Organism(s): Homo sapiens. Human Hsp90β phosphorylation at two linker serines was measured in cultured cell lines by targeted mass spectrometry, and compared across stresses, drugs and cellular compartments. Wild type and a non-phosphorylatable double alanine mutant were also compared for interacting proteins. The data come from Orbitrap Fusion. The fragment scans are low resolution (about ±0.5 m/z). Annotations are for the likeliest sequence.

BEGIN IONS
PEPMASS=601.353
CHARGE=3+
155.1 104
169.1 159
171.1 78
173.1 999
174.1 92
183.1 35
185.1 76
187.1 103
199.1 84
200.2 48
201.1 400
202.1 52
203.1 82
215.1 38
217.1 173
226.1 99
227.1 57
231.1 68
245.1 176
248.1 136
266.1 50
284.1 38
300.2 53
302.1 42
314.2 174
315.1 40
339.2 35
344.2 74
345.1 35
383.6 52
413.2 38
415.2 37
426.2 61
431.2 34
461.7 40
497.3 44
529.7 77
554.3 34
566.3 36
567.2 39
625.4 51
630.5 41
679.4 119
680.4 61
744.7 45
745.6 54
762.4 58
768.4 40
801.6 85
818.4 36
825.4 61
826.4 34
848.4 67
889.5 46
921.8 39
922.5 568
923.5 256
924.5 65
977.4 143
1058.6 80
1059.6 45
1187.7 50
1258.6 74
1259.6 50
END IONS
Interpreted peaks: 155.1 y1, 173.1 a2, 183.1 b2-H2O, 201.1 b2, 226.1 y2, 314.2 b3, 339.2 y3, 413.2 y8^2+, 426.2 y4, 461.7 y9^2+, 529.7 y10^2+, 554.3 y5, 625.4 y6, 679.4 y13^2+, 801.6 y15^2+, 825.4 y8, 826.4 y8 isotope, 922.5 y9, 923.5 y9 isotope, 977.4 b9, 1058.6 y10, 1059.6 y10 isotope, 1187.7 y11, 1258.6 y12, 1259.6 y12 isotope
Sequence: TVLMVAEK[+8.0142]PSLAQSIAK[+8.0142]
How sure: 99%
Alternative assignments: none close
PTMs: a heavy SILAC label on K8 and a heavy SILAC label on K17; Chemical formula: C67[13C]12H140N16[15N]4O24S; Calculated monoisotopic mass: 1801.0354 Da; Matched intensity: 59%; Cleavages seen: 14 of 16; Source protein: DNA topoisomerase 3-beta-1 (TOP3B, O95985); Organism: Homo sapiens; Observed mass: 1801.037 Da